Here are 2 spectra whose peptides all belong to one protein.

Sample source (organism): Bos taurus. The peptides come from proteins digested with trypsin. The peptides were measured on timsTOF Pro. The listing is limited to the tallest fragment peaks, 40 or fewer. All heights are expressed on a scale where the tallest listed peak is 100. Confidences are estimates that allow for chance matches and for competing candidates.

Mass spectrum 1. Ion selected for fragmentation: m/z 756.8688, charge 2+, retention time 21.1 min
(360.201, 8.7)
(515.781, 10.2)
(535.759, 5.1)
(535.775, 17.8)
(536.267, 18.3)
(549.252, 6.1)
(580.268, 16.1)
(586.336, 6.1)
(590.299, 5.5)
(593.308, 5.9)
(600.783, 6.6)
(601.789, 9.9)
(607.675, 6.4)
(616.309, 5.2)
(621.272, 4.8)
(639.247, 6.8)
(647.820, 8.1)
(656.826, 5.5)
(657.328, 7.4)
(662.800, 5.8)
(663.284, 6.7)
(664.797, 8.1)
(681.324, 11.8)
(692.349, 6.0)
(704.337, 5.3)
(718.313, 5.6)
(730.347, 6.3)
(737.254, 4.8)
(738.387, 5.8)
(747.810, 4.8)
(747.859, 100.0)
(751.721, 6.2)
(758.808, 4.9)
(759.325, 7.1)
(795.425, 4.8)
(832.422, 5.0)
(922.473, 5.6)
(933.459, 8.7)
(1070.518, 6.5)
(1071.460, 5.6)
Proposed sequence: EALEHTLEETNAR
Conf.: firm
Ion assignments: {"y3": 360.20, "y9²⁺": 535.76, "b5": 580.27, "y5": 590.30, "y11-H2O²⁺": 647.82, "y11²⁺": 656.83, "y11²⁺ 13C": 657.33, "b6": 681.32, "y12²⁺": 692.35, "parent-H2O²⁺": 747.86, "y7": 832.42, "y8": 933.46, "y9": 1070.52}

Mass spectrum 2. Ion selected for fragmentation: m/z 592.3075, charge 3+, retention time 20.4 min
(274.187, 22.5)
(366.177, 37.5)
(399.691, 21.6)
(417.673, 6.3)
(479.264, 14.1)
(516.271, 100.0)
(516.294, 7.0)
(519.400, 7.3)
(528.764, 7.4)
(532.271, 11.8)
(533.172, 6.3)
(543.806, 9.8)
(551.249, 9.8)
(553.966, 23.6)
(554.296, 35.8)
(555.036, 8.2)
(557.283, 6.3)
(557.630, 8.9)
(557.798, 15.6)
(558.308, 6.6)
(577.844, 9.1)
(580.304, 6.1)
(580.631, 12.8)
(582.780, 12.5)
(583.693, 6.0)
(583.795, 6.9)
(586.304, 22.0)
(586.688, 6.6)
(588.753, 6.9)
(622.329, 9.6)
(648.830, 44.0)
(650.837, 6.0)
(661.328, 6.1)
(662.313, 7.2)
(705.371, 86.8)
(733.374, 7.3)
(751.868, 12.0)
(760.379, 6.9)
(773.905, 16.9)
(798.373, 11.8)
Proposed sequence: DLHLLQKEHEEEVR
Conf.: firm
Ion assignments: {"y2": 274.19, "b3": 366.18, "y6²⁺": 399.69, "b4": 479.26, "y12³⁺": 516.27, "y4": 532.27, "y13³⁺": 553.97, "y13³⁺ 13C": 554.30, "b9²⁺": 557.80, "parent-H2O³⁺": 586.30, "b10²⁺": 622.33, "y10²⁺": 648.83, "y11²⁺": 705.37, "y12²⁺": 773.91, "y6": 798.37}

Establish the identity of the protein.
Keratin, type I cytoskeletal 20 (KRT20, A6QQQ9).

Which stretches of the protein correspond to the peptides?
DLHLLQKEHEEEVR (200-213), EALEHTLEETNAR (308-320).

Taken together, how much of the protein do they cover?
27 out of 422 residues (6%).